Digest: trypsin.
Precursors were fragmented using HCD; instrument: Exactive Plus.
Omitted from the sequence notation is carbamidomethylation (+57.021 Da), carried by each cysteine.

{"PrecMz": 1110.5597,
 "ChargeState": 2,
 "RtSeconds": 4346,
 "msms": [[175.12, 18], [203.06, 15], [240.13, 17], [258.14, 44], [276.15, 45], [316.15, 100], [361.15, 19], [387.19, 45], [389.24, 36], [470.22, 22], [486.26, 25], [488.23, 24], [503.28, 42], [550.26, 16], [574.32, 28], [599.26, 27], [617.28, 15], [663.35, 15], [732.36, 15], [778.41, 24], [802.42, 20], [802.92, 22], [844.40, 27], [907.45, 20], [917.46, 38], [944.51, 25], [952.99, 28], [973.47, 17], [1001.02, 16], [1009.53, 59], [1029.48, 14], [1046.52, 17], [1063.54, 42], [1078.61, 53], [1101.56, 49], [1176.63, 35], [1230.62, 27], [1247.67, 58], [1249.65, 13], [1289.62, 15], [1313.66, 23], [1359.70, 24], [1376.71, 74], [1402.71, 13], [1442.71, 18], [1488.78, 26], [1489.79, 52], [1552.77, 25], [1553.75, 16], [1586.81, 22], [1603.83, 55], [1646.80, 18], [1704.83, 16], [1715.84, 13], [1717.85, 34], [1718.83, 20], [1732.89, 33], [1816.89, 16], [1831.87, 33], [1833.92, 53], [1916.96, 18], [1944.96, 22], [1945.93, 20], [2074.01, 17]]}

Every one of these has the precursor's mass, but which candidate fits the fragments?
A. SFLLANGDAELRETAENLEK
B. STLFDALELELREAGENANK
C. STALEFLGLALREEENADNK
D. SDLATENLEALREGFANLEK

The answer is SDLATENLEALREGFANLEK, option D.

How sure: near certain, 99%
Fragment ions: {"b2": 203.06, "y2-H2O": 258.14, "y2": 276.15, "b3": 316.15, "b4": 387.19, "y3": 389.24, "b5-H2O": 470.22, "b5": 488.23, "y4": 503.28, "y5": 574.32, "b6-H2O": 599.26, "b6": 617.28, "y7": 778.41, "y14^2+": 802.42, "y14^2+ M+1": 802.92, "b8": 844.40, "y8": 907.45, "y16^2+": 917.46, "y17^2+": 952.99, "y18-NH3^2+": 1001.02, "y18^2+": 1009.53, "y9-NH3": 1046.52, "y9": 1063.54, "parent-H2O^2+": 1101.56, "y10": 1176.63, "y11": 1247.67, "b12": 1313.66, "y12-NH3": 1359.70, "y12": 1376.71, "b13": 1442.71, "y13": 1489.79, "y14-NH3": 1586.81, "y14": 1603.83, "b15": 1646.80, "y15-NH3": 1715.84, "b16": 1717.85, "y15": 1732.89, "y16-NH3": 1816.89, "b17": 1831.87, "y16": 1833.92, "a18": 1916.96, "b18": 1944.96, "b19": 2074.01}